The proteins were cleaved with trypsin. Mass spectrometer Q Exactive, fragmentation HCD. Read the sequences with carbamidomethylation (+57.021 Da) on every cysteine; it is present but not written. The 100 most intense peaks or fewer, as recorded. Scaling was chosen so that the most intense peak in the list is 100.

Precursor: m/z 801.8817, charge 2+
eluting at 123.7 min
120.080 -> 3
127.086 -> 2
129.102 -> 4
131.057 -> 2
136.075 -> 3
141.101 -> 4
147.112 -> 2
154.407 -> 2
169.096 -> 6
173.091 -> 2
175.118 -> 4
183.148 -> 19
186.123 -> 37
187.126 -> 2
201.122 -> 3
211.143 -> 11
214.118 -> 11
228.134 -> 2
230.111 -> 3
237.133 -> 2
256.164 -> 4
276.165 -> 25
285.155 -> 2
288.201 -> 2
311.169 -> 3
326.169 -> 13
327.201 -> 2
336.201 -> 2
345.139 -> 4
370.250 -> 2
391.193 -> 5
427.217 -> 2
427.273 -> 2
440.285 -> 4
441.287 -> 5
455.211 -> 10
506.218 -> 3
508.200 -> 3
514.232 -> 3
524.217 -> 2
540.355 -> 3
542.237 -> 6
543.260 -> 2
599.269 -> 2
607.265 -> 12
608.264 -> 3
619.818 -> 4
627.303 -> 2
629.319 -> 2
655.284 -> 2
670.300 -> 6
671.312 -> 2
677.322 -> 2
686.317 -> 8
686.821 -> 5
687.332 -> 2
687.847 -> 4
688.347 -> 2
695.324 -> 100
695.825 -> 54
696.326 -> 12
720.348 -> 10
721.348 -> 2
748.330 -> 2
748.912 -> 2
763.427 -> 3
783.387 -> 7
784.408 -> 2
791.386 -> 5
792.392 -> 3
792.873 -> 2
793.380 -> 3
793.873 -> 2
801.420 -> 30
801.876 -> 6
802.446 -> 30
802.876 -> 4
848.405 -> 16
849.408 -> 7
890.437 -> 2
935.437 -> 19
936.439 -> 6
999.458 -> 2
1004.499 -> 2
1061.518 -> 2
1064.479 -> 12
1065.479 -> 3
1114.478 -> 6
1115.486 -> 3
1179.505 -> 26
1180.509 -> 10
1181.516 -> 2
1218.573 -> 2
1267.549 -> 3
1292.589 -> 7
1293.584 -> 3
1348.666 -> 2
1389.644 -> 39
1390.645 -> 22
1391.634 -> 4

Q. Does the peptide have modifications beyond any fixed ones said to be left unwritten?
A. No.

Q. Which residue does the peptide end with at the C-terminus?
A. Residue: arginine (R).

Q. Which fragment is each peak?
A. {"175.118": "y1", "276.165": "y2", "391.193": "y3", "506.218": "y4", "607.265": "y5", "720.348": "y6", "791.386": "y7", "848.405": "y8", "1064.479": "y10", "1179.505": "y11", "1292.589": "y12", "1389.644": "y13", "695.324": "y13²⁺", "214.118": "b2", "311.169": "b3", "686.317": "y13-H2O²⁺", "186.123": "a2", "792.873": "p-H2O²⁺", "801.876": "p²⁺", "183.148": "int(PL-CO)", "211.143": "int(PL)", "230.111": "int(TGA)", "326.169": "int(PLD)", "345.139": "int(DTGA)", "187.126": "a2 13C", "608.264": "y5 13C", "686.821": "y13-H2O²⁺ 13C", "695.825": "y13²⁺ 13C", "696.326": "y13²⁺ 13C2", "721.348": "y6 13C", "792.392": "y7 13C", "793.380": "p-H2O²⁺ 13C", "849.408": "y8 13C", "1065.479": "y10 13C", "1180.509": "y11 13C", "1181.516": "y11 13C2", "1293.584": "y12 13C", "1390.645": "y13 13C"}

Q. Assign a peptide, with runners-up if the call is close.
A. NVPLDDTGAITDDTR [high]

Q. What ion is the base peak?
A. The peak at m/z 695.324 belongs to y13²⁺, i.e. the last 13 residues (PLDDTGAITDDTR), charge 2+.

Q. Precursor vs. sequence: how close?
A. The error is -2.8 ppm relative to the theoretical m/z of 801.8839.

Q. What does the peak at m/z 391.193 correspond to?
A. The peak at m/z 391.193 belongs to y3, i.e. the last 3 residues (DTR), charge 1+.

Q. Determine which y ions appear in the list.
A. y1, y2, y3, y4, y5, y6, y7, y8, y10, y11, y12 and y13.